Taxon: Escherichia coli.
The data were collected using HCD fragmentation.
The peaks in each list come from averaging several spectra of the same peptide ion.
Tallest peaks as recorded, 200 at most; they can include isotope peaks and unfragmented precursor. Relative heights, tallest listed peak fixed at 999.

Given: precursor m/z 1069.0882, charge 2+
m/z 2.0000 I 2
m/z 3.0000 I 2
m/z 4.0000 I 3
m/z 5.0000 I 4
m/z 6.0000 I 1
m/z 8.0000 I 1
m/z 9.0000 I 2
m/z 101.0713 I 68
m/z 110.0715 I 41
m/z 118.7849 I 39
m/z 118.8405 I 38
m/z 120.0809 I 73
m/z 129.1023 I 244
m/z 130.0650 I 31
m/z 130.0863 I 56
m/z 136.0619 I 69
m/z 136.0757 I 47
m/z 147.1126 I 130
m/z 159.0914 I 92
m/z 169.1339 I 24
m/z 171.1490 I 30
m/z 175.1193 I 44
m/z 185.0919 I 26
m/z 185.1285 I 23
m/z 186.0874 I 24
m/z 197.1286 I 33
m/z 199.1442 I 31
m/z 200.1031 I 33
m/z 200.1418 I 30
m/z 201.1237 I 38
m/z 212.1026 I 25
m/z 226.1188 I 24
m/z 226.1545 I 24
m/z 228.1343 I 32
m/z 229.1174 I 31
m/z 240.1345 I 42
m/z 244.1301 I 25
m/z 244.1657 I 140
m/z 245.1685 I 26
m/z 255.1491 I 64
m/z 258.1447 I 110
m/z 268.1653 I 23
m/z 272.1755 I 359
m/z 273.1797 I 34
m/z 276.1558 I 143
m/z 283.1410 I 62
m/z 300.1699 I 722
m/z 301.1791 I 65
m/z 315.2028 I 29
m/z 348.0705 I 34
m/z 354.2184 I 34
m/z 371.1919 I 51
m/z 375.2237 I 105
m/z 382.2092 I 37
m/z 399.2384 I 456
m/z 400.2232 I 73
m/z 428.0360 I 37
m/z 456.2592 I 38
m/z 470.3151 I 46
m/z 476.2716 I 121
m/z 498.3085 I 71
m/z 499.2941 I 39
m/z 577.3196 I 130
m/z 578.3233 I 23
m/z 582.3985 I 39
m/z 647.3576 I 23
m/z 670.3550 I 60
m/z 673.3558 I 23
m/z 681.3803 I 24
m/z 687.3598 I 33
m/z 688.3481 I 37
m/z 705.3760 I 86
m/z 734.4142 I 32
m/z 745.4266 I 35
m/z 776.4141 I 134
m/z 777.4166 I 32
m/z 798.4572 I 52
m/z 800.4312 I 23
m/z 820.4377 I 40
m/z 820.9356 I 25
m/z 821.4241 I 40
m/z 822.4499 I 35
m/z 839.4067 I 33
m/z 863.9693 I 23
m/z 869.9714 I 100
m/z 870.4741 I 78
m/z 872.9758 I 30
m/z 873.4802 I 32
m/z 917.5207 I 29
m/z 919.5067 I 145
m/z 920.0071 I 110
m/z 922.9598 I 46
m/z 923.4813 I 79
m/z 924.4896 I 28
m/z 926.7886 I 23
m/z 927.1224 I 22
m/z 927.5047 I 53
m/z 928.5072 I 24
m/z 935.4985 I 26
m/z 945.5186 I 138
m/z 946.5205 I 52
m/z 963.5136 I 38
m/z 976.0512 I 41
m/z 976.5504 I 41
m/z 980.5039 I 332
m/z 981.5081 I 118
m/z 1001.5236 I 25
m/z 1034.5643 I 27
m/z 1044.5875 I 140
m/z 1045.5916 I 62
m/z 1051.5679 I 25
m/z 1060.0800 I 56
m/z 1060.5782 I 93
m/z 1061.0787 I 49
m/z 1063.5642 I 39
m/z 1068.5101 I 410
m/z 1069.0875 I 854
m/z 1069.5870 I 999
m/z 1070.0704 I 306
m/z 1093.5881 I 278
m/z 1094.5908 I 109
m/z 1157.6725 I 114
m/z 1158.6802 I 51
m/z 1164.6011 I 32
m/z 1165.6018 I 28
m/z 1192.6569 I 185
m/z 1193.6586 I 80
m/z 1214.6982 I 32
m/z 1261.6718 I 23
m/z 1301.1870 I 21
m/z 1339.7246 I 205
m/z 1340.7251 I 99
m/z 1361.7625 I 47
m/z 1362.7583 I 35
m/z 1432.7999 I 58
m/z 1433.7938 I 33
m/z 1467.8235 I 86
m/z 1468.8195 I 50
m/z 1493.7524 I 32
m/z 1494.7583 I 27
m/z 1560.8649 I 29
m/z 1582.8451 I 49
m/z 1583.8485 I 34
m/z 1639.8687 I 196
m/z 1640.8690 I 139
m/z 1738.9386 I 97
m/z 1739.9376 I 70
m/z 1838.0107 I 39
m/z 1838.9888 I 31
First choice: WLVVGDKFVLGFAQS[Methyl]TVEK - 0.99
Mods: methylation on S15; Bonds covered: 18 of 18; Protein: Glycerol dehydrogenase (gldA, P0A9S5); Protein positions: 32-50; Organism: Escherichia coli
Peak labels: precursor(2+)+i 1069.5870, precursor(2+) 1069.0875, b2 300.1699, b3 399.2384, a2 272.1755, y9 980.5039, y10 1093.5881, y1-H2O 129.1023, y12 1339.7246, y15 1639.8687, y11 1192.6569, y17(2+) 919.5067, y2 276.1558, b9 1044.5875, y15+i 1640.8690, b8 945.5186, y7 776.4141, y5 577.3196, y1 147.1126, y4 476.2716, y9+i 981.5081, b10 1157.6725, y17(2+)+i 920.0071, y2-H2O 258.1447, y10+i 1094.5908, y3 375.2237, y16(2+) 869.9714, y12+i 1340.7251, y16 1738.9386, precursor-NH3(2+) 1060.5782, Imm-W 159.0914, y6 705.3760, y13 1467.8235, y11+i 1193.6586, y8 923.4813, y16(2+)+i 870.4741, int(VGDK) 400.2232, Imm-F 120.0809, b4 498.3085, y16+i 1739.9376, Imm-Q 101.0713, b9+i 1045.5916, b6 670.3550, b13 1432.7999, precursor-H2O(2+) 1060.0800, y1-NH3 130.0863, b8-H2O 927.5047, b8+i 946.5205, b7 798.4572, int(VVGD) 371.1919, b10+i 1158.6802, y13+i 1468.8195, precursor-NH3(2+)+i 1061.0787, y14 1582.8451, b12 1361.7625, a4 470.3151, y18(2+) 976.0512, y18(2+)+i 976.5504, y15(2+)+2i 821.4241, y15(2+) 820.4377, y17 1838.0107, int(TV) 201.1237, y6-NH3 688.3481, b15-H2O(2+) 822.4499, b12+i 1362.7583, y14+i 1583.8485, a2+i 273.1797, int(AQ) 200.1031, b13+i 1433.7938, y13(2+) 734.4142, b16-H2O(2+)+i 873.4802, y7+i 777.4166, b11 1214.6982, int(VV) 199.1442, int(VE) 229.1174, y17+i 1838.9888, int(VV-CO) 171.1490, b16-H2O(2+) 872.9758, b14 1560.8649, a8 917.5207, y8+i 924.4896, int(DK) 244.1301, y15(2+)+i 820.9356, b12(2+) 681.3803, b8-H2O+i 928.5072, y5+i 578.3233